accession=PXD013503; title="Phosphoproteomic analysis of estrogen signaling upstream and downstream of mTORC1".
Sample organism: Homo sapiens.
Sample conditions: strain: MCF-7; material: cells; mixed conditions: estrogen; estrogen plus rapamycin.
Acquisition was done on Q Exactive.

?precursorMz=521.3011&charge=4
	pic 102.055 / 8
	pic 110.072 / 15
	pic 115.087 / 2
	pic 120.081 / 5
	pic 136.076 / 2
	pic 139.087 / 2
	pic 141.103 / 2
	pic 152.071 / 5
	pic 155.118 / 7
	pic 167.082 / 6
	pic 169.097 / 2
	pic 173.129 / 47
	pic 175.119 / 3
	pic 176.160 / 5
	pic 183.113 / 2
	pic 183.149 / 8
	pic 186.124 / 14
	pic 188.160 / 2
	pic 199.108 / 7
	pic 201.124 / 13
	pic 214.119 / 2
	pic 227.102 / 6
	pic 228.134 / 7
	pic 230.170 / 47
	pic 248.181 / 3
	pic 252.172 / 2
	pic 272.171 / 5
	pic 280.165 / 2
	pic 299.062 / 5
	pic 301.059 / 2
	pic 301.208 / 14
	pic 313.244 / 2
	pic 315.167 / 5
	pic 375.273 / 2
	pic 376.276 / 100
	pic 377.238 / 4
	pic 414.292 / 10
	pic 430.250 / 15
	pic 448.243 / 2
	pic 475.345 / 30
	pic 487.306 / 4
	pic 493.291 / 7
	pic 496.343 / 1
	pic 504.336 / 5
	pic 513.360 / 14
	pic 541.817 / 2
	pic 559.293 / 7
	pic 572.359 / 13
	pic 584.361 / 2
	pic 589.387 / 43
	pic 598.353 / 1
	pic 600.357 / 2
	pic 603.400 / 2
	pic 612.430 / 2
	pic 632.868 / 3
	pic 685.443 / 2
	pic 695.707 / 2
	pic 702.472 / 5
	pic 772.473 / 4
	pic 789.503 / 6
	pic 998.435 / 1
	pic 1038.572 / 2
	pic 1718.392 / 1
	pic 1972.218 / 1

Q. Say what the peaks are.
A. 376.28 -> y1, 475.35 -> y2, 589.39 -> y3, 702.47 -> y4, 789.50 -> y5, 301.21 -> b1, 430.25 -> b2, 559.29 -> b3, 572.36 -> y3-NH3, 685.44 -> y4-NH3, 772.47 -> y5-NH3, 493.29 -> b5-H3PO4++, 541.82 -> b6-H3PO4++, 598.35 -> b7-H3PO4++, 173.13 -> internal-IS-CO, 183.11 -> internal-IS-H2O, 186.12 -> internal-NV-CO, 201.12 -> internal-IS, 214.12 -> internal-NV, 228.13 -> internal-IN, 315.17 -> internal-SIN, 487.31 -> internal-EK(tmt), 102.06 -> imm E, 230.17 -> intact tag

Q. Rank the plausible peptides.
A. {"(tmt)-AEEK(tmt)S(ph)PISINVK(tmt)": "confident, 99%"}